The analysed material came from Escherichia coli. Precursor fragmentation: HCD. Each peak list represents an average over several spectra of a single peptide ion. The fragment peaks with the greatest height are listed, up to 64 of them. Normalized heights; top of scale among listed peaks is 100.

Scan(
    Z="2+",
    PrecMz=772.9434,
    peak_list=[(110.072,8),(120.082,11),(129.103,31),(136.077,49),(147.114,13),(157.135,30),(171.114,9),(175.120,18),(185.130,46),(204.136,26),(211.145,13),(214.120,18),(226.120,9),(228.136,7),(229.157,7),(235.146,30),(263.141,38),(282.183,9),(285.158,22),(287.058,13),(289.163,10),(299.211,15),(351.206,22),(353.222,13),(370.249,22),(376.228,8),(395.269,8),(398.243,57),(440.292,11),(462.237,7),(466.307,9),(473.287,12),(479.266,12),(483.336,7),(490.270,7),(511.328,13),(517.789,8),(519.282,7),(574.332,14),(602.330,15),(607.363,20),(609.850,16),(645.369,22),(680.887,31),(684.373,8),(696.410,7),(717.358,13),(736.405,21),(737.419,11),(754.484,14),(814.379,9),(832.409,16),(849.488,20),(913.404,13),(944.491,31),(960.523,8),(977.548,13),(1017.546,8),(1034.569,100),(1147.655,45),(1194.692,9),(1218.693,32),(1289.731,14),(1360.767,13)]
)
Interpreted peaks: {"y1 +K": 147.114, "y2 +G": 204.136, "y3 +F": 351.206, "y4 +Q": 479.266, "y5 +K": 607.363, "y6 +E": 736.405, "y7 +I": 849.488, "y8 +Q": 977.548, "y9 +G": 1034.569, "y9(2+)": 517.789, "y10 +L": 1147.655, "y10(2+)": 574.332, "y11 +A": 1218.693, "y11(2+)": 609.850, "y12 +A": 1289.731, "y12(2+)": 645.369, "y13 +A": 1360.767, "y13(2+)": 680.887, "b2 +AL": 185.130, "b5 +AAA": 398.243, "b6 +L": 511.328, "b8 +GQ": 696.410, "b12": 1194.692, "y1-H2O": 129.103, "y4-NH3": 462.237, "y8-NH3": 960.523, "y9-NH3": 1017.546, "a2": 157.135, "a5": 370.249, "a6": 483.336, "internal LG": 171.114, "internal AAA": 214.120, "immonium F": 120.082, "y6+i": 737.419}
Sequences that fit: {"ALAAALGQIEKQFGK": "high, 99%"}
Modifications: none; Theoretical neutral mass: 1543.8722 Da; Share of listed intensity explained: 63%; Organism: Escherichia coli